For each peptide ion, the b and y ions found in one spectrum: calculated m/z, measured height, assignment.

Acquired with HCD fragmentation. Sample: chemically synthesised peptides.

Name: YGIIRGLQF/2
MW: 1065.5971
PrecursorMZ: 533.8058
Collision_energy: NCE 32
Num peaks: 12
166.086 67 y1
221.092 36 b2
294.145 9 y2
334.176 14 b3
451.266 4 b8(2+)
620.352 28 y5
660.383 13 b6
733.436 79 y6
773.467 49 b7
846.520 35 y7
901.525 55 b8
903.541 100 y8

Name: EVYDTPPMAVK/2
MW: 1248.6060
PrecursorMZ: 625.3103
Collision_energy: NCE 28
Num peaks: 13
147.113 22 y1
229.118 27 b2
246.181 5 y2
317.218 8 y3
321.686 7 y6(2+)
372.210 3 y7(2+)
507.209 4 b4
511.255 4 y9(2+)
545.312 10 y5
642.364 100 y6
743.412 45 y7
858.439 51 y8
1021.502 73 y9

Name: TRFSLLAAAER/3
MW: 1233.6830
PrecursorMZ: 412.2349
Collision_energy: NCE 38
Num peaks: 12
175.119 56 y1
258.156 14 b2
304.162 13 y2
375.199 45 y3
405.224 5 b3
446.236 77 y4
492.257 50 b4
517.273 100 y5
605.341 74 b5
630.357 12 y6
718.425 21 b6
789.462 4 b7

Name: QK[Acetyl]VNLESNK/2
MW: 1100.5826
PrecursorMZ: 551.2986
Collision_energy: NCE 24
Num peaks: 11
147.113 14 y1
261.156 6 y2
299.171 24 b2
348.188 36 y3
398.240 6 b3
477.230 43 y4
512.283 7 b4
590.314 22 y5
704.357 100 y6
803.426 91 y7
973.531 12 y8

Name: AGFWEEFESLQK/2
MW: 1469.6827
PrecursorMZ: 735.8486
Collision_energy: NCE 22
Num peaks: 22
129.066 2 b2
147.113 27 y1
275.171 23 y2
276.134 33 b3
388.255 13 y3
462.214 41 b4
475.287 54 y4
591.256 37 b5
598.285 70 y9(2+)
604.330 36 y5
671.819 49 y10(2+)
700.330 5 y11(2+)
720.299 24 b6
751.398 61 y6
867.367 13 b7
880.441 82 y7
996.410 17 b8
1009.484 100 y8
1083.442 5 b9
1195.563 49 y9
1324.584 9 b11
1342.631 2 y10

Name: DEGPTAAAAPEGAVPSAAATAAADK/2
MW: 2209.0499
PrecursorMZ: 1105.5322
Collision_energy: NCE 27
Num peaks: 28
333.177 3 y3
404.214 4 y4
475.251 2 y5
500.199 1 b5
571.236 9 b6
576.299 3 y6
642.273 12 b7
647.336 3 y7
713.310 19 b8
713.862 2 y16(2+)
718.373 3 y8
784.347 41 b9
789.410 1 y9
954.987 3 y22(2+)
973.495 43 y11
983.497 2 y23(2+)
1010.443 1 b11
1072.563 7 y12
1138.501 3 b13
1143.600 2 y13
1200.622 7 y14
1237.570 7 b14
1329.664 2 y15
1426.717 100 y16
1497.754 21 y17
1568.792 14 y18
1639.829 10 y19
1710.866 1 y20